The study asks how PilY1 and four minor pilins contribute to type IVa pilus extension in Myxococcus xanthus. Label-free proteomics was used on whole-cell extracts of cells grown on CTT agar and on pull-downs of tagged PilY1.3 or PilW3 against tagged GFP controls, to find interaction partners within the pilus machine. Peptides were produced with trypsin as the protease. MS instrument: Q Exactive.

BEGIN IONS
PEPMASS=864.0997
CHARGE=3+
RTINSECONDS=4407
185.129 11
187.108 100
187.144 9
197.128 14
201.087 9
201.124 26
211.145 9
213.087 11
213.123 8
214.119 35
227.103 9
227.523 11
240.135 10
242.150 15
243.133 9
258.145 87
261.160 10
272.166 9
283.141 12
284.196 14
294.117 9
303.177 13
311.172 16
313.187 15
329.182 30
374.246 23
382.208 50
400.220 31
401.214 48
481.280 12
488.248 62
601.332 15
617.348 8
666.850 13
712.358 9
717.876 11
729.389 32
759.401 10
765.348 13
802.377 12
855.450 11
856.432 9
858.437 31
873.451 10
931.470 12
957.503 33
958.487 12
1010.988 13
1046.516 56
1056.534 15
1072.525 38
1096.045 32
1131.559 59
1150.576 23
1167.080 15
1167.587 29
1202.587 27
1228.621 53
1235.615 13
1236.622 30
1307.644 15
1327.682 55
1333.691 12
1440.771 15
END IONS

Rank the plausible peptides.
SVAAAVAC[+57.0215]GPEHIVGVDVEQLSPER 0.99

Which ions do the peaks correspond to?
401.21 → y3
488.25 → y4
601.33 → y5
729.39 → y6
858.44 → y7
957.50 → y8
1072.53 → y9
1228.62 → y11
1327.68 → y12
1440.77 → y13
1010.99 → y18^2
1046.52 → y19^2
1096.05 → y20^2
1131.56 → y21^2
1167.08 → y22^2
1202.59 → y23^2
187.11 → b2
258.15 → b3
329.18 → b4
400.22 → b5
931.47 → b19^2
240.14 → b3-H2O
311.17 → b4-H2O
382.21 → b5-H2O
481.28 → b6-H2O
201.12 → LS internal
214.12 → AAA internal
227.10 → PE internal
242.15 → QL internal
313.19 → VAAA internal
1167.59 → y22^2+i

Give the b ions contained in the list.
b2, b3, b4, b5 and b19.

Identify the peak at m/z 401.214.
What appears at m/z 401.214 is y3, namely the last 3 residues (PER), charge 1+.